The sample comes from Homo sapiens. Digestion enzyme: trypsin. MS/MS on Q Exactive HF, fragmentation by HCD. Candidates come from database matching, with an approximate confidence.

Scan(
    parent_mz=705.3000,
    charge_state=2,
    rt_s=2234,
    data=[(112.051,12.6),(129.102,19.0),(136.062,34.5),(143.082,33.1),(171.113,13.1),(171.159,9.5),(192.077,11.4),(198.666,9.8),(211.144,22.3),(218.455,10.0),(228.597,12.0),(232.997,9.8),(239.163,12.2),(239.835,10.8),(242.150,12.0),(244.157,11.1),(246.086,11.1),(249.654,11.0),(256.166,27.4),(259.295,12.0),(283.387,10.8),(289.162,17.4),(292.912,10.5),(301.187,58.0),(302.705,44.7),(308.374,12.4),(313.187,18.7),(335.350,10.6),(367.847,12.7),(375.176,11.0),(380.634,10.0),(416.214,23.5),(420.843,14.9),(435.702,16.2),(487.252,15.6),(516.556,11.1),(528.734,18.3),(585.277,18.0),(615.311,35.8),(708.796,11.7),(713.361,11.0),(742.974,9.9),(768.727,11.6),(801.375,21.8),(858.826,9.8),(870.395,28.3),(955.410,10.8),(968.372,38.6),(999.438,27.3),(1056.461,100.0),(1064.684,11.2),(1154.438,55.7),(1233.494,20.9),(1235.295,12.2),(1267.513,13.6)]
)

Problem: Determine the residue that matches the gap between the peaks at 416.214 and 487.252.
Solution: Subtraction gives 71.038, which matches the residue mass of alanine (A) (71.037).

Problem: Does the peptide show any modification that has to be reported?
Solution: Yes, this peptide carries phosphorylation on S6.

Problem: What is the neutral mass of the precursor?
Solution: In daltons, 1408.585, from (m/z − 1.00728) × 2.

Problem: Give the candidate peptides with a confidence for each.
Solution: AALGES(+79.97)GEQADGPK
Match probability: 0.99

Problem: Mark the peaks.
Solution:
| m/z | ion |
|---|---|
| 129.102 | y1-H2O |
| 143.082 | b2 |
| 171.113 | int LG |
| 242.150 | int ALG |
| 256.166 | b3 |
| 301.187 | y3 |
| 313.187 | b4 |
| 416.214 | y4 |
| 435.702 | y9-H3PO4++ |
| 487.252 | y5 |
| 528.734 | y11-H3PO4++ |
| 585.277 | y12-H3PO4++ |
| 615.311 | y6 |
| 801.375 | y8 |
| 870.395 | y9-H3PO4 |
| 968.372 | y9 |
| 999.438 | y10-H3PO4 |
| 1056.461 | y11-H3PO4 |
| 1154.438 | y11 |
| 1267.513 | y12 |

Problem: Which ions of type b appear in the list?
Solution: b2, b3 and b4.